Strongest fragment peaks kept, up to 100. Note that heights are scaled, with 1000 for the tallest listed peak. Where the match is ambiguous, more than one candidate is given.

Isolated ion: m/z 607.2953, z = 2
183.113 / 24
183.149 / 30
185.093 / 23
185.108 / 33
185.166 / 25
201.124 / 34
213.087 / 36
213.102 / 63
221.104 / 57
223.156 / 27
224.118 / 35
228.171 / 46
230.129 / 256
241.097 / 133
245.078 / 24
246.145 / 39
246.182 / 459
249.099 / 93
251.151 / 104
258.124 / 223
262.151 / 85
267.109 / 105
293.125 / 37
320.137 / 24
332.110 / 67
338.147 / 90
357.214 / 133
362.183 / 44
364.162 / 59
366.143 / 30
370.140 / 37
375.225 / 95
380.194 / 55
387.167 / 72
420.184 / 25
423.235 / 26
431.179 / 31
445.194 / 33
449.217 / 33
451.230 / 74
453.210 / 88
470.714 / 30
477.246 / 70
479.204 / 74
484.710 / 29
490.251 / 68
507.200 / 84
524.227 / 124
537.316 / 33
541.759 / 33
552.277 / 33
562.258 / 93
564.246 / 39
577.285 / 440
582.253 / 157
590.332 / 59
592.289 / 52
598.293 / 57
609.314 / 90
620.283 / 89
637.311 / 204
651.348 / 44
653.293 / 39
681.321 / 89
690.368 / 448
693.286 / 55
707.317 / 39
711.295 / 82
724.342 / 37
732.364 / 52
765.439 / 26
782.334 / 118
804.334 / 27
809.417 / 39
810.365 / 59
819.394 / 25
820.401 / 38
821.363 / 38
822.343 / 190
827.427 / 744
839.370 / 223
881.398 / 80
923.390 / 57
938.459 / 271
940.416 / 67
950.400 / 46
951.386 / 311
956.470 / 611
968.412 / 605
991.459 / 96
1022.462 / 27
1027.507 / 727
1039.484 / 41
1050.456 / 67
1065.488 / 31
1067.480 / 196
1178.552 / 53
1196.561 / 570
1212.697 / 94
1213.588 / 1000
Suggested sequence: WAEHLSDEVK
Confidence: confident, 99%
Modified residues: none | Elemental formula: C54H80N14O18 | Share of listed intensity explained: 68% | From protein: Large ribosomal subunit protein uL3 (RPL3, P14126) | Specificity: one end was not made by the enzyme
Matched peaks: y_2 at 246.182 | y_3 at 375.225 | y_4 at 490.251 | y_5 at 577.285 | y_6 at 690.368 | y_7 at 827.427 | y_8 at 956.470 | y_9 at 1027.507 | b_2 at 258.124 | b_3 at 387.167 | b_4 at 524.227 | b_5 at 637.311 | b_6 at 724.342 | b_7 at 839.370 | b_7 2+ at 420.184 | b_8 at 968.412 | b_8 2+ at 484.710 | b_9 at 1067.480 | y_2-H2O at 228.171 | y_3-H2O at 357.214 | y_7-H2O at 809.417 | y_8-H2O at 938.459 | b_7-H2O at 821.363 | b_8-H2O at 950.400 | a_2 at 230.129 | a_5 at 609.314 | a_8 at 940.416 | a_9 at 1039.484 | precursor-H2O 2+ at 598.293 | precursor at 1213.588 | internal LS-H2O at 183.113 | internal LS at 201.124 | internal HL-CO at 223.156 | internal DE at 245.078 | internal EH-H2O at 249.099 | internal HL at 251.151 | internal EH at 267.109 | internal AEH-H2O at 320.137 | internal SDE at 332.110 | internal AEH at 338.147 | internal EHL-H2O at 362.183 | internal EHL at 380.194 | internal SDEV at 431.179 | internal LSDE at 445.194 | internal AEHL at 451.230 | internal HLSD at 453.210

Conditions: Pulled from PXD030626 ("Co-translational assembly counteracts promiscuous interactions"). The sample material stems from Saccharomyces cerevisiae. Recorded for this sample: material: affinity pull-down eluate. Cleavage enzyme: trypsin. The instrument was Orbitrap Fusion Lumos. These are deconvoluted peaks, so an ion of higher charge, the precursor included, can appear at its 1+ m/z.